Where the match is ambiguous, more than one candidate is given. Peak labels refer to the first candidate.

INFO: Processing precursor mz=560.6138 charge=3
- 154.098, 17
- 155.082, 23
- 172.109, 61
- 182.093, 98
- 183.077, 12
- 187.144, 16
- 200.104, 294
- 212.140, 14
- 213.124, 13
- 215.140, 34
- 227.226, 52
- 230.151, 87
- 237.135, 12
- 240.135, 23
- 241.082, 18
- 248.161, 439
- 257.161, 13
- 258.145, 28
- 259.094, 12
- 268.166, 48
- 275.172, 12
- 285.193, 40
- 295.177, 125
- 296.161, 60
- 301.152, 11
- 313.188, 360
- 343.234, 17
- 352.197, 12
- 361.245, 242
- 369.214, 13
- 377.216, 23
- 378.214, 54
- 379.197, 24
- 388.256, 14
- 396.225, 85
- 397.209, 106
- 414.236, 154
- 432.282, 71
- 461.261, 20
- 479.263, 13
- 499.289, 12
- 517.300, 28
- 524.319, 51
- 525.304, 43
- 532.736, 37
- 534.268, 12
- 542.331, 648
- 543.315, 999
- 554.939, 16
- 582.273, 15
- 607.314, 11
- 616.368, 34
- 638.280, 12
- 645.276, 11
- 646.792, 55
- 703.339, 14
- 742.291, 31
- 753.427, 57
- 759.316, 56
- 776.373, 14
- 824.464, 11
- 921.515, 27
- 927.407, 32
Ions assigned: 275.172 [y2], 388.256 [y3], 517.300 [y4], 616.368 [y5], 753.427 [y6], 377.216 [y6(2+)], 824.464 [y7], 921.515 [y8], 461.261 [y8(2+)], 776.373 [y13(2+)], 258.145 [b2], 645.276 [b5], 759.316 [b6], 927.407 [b8], 532.736 [b9(2+)], 582.273 [b10(2+)], 646.792 [b11(2+)], 703.339 [b12(2+)], 257.161 [y2-H2O], 499.289 [y4-H2O], 240.135 [b2-H2O], 742.291 [b6-NH3], 638.280 [b11-NH3(2+)], 230.151 [a2], 554.939 [prec-NH3(3+)]
Proposed sequence: KEEEENPAHVEIQK - 90%
Modifications: none
Calculated mass: 1678.8162 Da
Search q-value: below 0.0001
Protein's organism: Danio rerio
Observed mass: 1678.820 Da
Residues whose order the peaks leave open: Q13-K14

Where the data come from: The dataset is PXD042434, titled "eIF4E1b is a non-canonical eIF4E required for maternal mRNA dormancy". Sample organism: Danio rerio. The proteins were cleaved with trypsin. Fragmentation mode: HCD.